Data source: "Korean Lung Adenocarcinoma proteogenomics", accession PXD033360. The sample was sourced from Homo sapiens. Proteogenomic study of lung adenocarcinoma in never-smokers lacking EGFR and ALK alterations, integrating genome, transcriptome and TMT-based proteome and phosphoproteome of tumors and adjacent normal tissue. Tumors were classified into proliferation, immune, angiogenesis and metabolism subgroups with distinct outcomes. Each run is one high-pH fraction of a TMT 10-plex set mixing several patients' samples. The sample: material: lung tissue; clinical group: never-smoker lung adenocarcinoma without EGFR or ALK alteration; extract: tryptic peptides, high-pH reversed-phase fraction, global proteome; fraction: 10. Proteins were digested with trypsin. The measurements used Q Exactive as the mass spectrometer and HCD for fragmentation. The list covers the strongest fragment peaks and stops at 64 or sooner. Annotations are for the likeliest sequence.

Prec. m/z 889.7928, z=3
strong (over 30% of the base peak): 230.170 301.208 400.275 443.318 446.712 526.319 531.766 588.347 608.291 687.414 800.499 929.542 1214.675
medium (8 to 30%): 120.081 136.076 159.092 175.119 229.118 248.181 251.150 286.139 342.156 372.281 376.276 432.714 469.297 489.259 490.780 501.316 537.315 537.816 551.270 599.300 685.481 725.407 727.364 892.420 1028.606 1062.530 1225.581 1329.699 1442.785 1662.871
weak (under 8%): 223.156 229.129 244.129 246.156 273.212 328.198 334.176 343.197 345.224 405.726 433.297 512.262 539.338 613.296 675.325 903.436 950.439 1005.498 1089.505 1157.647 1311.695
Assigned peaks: 120.08 F immonium; 136.08 Y immonium; 175.12 y1; 223.16 internal-HL-CO; 229.12 internal-LD; 229.13 y2-NH3; 230.17 whole tag; 244.13 internal-VSG; 246.16 y2; 251.15 internal-HL; 273.21 a1; 286.14 internal-LDG; 301.21 b1; 328.20 y3-NH3; 334.18 internal-LGY; 342.16 internal-GFH; 343.20 internal-VSGV; 345.22 y3; 372.28 a2; 400.28 b2; 446.71 b6++; 501.32 y5; 531.77 b8++; 551.27 b3; 588.35 y6; 608.29 b4; 613.30 b9++; 687.41 y7; 800.50 y8; 892.42 b6; 929.54 y9; 1005.50 b7; 1028.61 y10; 1062.53 b8; 1157.65 y11; 1214.68 y12; 1225.58 b9; 1311.70 y13-H2O; 1329.70 y13; 1442.79 y14; 1662.87 y16
Match: [TMT6plex]-AVC[Trioxidation]GFHLGYLDGEVELVSGVVAR (fairly confident, 90%)
Molecular formula: C115[13C]4H188N29[15N]O37S
Matched intensity: 70%
From protein: Synaptic vesicle membrane protein VAT-1 homolog (VAT1, Q99536)
Position in protein: 322-344
Organism: Homo sapiens
Precursor neutral mass: 2666.357 Da
Residues the ladder does not order: F5-H6, G19-V20